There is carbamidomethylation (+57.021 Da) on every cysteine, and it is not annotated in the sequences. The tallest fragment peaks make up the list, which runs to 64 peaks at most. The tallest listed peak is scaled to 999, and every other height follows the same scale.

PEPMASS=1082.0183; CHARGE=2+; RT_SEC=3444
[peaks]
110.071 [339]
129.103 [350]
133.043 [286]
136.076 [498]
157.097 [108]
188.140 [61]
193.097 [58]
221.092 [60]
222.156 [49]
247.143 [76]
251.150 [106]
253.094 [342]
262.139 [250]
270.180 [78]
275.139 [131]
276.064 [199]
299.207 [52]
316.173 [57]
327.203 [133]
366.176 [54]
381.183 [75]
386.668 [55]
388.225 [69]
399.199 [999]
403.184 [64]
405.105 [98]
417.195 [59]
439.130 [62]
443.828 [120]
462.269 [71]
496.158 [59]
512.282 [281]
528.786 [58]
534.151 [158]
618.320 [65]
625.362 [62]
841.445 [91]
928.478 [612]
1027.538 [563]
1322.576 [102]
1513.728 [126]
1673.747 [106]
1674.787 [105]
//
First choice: GVLGYCDEEIVSTDIIHDK (confidence 0.99)
Formula: C93H147N23O34S
Mass error: +0.9 ppm
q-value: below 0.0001
Order taken from the database: G1-V2, D7-I10, T13-D14, D18-K19
Marked peaks: 262.14 is y2+, 399.20 is y3+, 512.28 is y4+, 625.36 is y5+, 841.45 is y7+, 928.48 is y8+, 1027.54 is y9+, 1513.73 is y13+, 1673.75 is y14+, 157.10 is b2+, 270.18 is b3+, 327.20 is b4+, 1322.58 is b12+, 381.18 is y3-H2O+, 129.10 is a2+, 299.21 is a4+, 193.10 is int(GY-CO), 221.09 is int(GY), 251.15 is int(IH), 253.09 is int(HD), 276.06 is int(CD), 366.18 is int(IHD), 403.18 is int(VSTD), 405.11 is int(CDE), 417.20 is int(STDI), 439.13 is int(YCD), 534.15 is int(CDEE), 110.07 is Imm-H, 133.04 is Imm-C(cam), 136.08 is Imm-Y

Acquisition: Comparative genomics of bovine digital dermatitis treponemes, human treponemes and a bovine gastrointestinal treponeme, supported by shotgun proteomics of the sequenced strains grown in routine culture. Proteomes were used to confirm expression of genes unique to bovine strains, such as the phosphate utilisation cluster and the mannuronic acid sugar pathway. The sample: material: cell pellet. The proteins underwent trypsin digestion. Source instrument: Q Exactive.